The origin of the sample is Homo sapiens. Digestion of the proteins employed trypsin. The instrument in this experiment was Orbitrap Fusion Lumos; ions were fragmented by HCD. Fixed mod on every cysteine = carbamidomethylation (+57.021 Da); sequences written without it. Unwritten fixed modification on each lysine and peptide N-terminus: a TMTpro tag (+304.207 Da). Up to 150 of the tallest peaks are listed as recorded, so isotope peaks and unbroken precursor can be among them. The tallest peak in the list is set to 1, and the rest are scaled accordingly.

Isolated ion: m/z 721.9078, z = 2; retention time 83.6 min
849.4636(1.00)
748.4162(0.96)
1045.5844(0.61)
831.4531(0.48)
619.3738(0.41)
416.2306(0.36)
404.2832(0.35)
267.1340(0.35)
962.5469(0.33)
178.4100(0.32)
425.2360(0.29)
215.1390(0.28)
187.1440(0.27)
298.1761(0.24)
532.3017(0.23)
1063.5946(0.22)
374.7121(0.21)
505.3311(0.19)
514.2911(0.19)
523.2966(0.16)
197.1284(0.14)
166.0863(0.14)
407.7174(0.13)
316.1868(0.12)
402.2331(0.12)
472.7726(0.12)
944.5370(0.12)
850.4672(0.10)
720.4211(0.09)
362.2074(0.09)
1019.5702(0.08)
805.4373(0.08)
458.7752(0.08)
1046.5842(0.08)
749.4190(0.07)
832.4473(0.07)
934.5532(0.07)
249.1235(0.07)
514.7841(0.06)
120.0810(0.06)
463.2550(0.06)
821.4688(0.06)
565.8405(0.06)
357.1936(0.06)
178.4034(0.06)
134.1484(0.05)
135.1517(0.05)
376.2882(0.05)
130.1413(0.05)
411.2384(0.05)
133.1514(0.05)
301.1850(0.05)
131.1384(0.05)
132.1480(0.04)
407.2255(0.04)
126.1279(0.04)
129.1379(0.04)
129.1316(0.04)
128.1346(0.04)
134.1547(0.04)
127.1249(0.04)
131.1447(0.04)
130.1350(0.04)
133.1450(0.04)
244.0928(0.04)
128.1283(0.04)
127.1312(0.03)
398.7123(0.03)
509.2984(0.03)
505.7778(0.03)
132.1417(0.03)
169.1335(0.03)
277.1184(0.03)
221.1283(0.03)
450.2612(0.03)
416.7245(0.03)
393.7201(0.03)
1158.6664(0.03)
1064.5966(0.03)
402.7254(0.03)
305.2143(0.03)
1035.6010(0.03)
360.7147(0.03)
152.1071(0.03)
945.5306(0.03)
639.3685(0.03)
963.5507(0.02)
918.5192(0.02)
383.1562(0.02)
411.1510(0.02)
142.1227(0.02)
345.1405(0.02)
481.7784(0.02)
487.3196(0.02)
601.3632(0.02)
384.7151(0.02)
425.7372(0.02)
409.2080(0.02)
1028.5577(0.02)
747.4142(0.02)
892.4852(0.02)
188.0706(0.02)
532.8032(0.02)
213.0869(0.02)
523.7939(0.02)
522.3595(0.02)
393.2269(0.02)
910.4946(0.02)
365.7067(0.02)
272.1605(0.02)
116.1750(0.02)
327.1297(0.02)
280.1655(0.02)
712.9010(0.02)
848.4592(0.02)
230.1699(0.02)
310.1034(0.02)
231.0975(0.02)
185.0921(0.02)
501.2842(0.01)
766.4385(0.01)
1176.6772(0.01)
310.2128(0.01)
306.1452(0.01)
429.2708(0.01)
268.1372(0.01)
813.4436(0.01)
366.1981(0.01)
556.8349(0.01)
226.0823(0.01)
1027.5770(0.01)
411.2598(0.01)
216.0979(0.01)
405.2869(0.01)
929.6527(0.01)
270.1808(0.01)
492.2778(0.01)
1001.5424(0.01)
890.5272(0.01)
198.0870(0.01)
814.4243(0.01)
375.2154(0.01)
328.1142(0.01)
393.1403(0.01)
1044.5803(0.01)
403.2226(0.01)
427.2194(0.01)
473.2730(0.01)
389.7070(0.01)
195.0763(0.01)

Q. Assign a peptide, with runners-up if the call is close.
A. VTNETLTLTF - 99%

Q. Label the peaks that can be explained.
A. 166.09 (y_1), 267.13 (y_2), 404.28 (b_1), 505.33 (b_2), 619.37 (b_3), 748.42 (b_4), 849.46 (b_5), 962.55 (b_6), 1063.59 (b_7), 1176.68 (b_8), 249.12 (y_2-H2O), 362.21 (y_3-H2O), 463.26 (y_4-H2O), 487.32 (b_2-H2O), 601.36 (b_3-H2O), 831.45 (b_5-H2O), 944.54 (b_6-H2O), 1045.58 (b_7-H2O), 1158.67 (b_8-H2O), 376.29 (a_1), 720.42 (a_4), 821.47 (a_5), 934.55 (a_6), 1035.60 (a_7), 712.90 (parent-H2O++), 187.14 (int(TL-CO)), 197.13 (int(TL-H2O)), 198.09 (int(TN-H2O)), 213.09 (int(ET-H2O)), 215.14 (int(TL)), 216.10 (int(TN)), 226.08 (int(NE-H2O)), 231.10 (int(ET)), 244.09 (int(NE)), 298.18 (int(TLT-H2O)), 316.19 (int(TLT)), 327.13 (int(TNE-H2O)), 345.14 (int(TNE)), 429.27 (int(TLTL)), 120.08 (imm(F)), 305.21 (intact tag), 126.13 (reporter), 127.12 (reporter), 127.13 (reporter), 128.13 (reporter), 128.13 (reporter), 129.13 (reporter), 129.14 (reporter), 130.14 (reporter), 130.14 (reporter), 131.14 (reporter), 131.14 (reporter), 132.14 (reporter), 132.15 (reporter), 133.15 (reporter), 133.15 (reporter), 134.15 (reporter), 134.15 (reporter), 135.15 (reporter), 268.14 (y_2 iso1), 405.29 (b_1 iso1), 749.42 (b_4 iso1), 850.47 (b_5 iso1), 963.55 (b_6 iso1), 1046.58 (b_7-H2O iso1), 1064.60 (b_7 iso1)